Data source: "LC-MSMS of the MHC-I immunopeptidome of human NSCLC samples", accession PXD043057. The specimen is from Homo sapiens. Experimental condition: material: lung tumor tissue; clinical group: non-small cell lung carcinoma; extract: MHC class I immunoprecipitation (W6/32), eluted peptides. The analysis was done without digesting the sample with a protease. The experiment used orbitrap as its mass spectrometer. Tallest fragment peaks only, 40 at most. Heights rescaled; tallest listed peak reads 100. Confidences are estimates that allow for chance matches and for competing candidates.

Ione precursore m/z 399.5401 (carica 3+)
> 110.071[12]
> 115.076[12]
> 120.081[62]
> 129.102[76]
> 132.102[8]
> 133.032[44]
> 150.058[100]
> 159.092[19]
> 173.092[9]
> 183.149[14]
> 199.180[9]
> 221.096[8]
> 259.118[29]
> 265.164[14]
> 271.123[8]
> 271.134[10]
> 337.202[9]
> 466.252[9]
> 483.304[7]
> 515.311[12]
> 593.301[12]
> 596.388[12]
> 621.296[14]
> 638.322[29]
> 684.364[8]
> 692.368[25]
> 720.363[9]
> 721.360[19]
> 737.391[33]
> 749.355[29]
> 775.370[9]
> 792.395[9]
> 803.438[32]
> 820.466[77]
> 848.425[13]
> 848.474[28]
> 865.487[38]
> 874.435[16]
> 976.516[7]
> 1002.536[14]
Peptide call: KVMRWFQAM (0.99)
PTMs: none
Molecular formula: C55H85N15O11S2
Calculated monoisotopic mass: 1195.5994 Da
Mass error: -0.8 ppm
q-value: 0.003
Taxon: Homo sapiens
Measured neutral mass: 1195.598 Da
Explained peaks: 120.081 (Imm-F), 150.058 (y1), 159.092 (Imm-W), 221.096 (y2), 515.311 (b4), 621.296 (int MRWF), 684.364 (b5-NH3), 976.516 (b7)